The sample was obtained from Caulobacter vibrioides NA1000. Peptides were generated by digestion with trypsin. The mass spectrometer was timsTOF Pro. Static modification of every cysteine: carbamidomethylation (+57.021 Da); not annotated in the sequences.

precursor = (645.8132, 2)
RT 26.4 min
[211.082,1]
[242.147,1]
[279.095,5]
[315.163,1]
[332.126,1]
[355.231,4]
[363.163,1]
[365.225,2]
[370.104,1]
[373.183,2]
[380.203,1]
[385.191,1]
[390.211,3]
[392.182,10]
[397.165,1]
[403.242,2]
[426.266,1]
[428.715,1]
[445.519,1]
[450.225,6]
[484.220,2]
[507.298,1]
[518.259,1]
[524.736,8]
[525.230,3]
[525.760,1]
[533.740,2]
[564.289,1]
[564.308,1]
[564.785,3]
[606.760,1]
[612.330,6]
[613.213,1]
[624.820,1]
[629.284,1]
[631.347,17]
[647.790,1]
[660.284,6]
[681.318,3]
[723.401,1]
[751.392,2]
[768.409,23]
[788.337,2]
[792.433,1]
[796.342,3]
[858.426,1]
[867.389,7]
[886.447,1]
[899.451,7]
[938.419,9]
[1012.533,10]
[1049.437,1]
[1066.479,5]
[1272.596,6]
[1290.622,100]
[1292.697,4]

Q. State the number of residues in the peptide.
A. Length: 10 residues.

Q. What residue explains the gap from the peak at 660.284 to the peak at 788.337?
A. The separation is 128.053, consistent with glutamine (Q) at residue mass 128.059.

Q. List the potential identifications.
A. YDLMHQINTR, secure

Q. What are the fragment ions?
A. 279.095 b2, 373.183 y3-17, 390.211 y3, 392.182 b3, 397.165 MHQ internal, 450.225 y7^2, 564.289 y9^2, 631.347 y5, 660.284 b5, 751.392 y6-17, 768.409 y6, 788.337 b6, 899.451 y7, 1012.533 y8, 1290.622 p

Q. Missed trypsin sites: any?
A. The peptide contains none.

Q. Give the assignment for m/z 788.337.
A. That's b6 at m/z 788.337, in other words the first 6 residues (YDLMHQ), charge 1+.

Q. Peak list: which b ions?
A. b2, b3, b5 and b6.